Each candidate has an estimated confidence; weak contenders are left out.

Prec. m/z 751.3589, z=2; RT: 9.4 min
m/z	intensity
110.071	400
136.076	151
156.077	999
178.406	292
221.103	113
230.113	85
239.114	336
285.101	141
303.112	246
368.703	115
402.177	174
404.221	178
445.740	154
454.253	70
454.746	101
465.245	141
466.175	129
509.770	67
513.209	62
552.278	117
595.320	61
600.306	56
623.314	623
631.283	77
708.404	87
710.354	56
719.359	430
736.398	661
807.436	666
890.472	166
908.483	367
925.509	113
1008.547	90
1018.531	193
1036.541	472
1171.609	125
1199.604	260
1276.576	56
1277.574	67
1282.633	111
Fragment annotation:
y1 +H	156.077
y2 +M(ox)	303.112
y3 +Y	466.175
b1 +(tmtpro)-C(cam)	465.245
b2 +S	552.278
b3 +A	623.314
b4 +L	736.398
b5 +A	807.436
b6 +T	908.483
b7 +Q	1036.541
b8 +Y	1199.604
y2-CH4SO	239.114
y2-H2O	285.101
y3-CH4SO	402.177
y5-CH4SO	631.283
b6-H2O	890.472
b7-H2O	1018.531
a3	595.320
a4	708.404
a7	1008.547
a8	1171.609
precursor-CH4SO 2+	719.359
internal TQ	230.113
immonium H	110.071
immonium Y	136.076
Best match: (tmtpro)-C(cam)SALATQYM(ox)H, high
Calculated mass: 1500.7026 Da; Precursor error: +0.4 ppm; Intensity explained: 82%; Cleavages seen: 9 of 9; Source protein: MICOS complex subunit MIC19 (CHCHD3, Q9NX63); Protein positions: 204-213; Organism: Homo sapiens; Precursor neutral mass: 1500.703 Da; Cleavage: one end was not made by the enzyme; Stretches of unproven order: none

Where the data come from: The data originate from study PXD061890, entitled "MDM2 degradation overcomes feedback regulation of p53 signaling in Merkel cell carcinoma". The sample comes from Homo sapiens. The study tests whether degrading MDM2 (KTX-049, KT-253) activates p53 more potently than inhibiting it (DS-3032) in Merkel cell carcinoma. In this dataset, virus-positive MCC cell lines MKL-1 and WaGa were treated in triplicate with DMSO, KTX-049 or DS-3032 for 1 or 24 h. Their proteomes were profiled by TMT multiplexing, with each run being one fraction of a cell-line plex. Proteins were digested with trypsin. Measured on Orbitrap Fusion Lumos (HCD).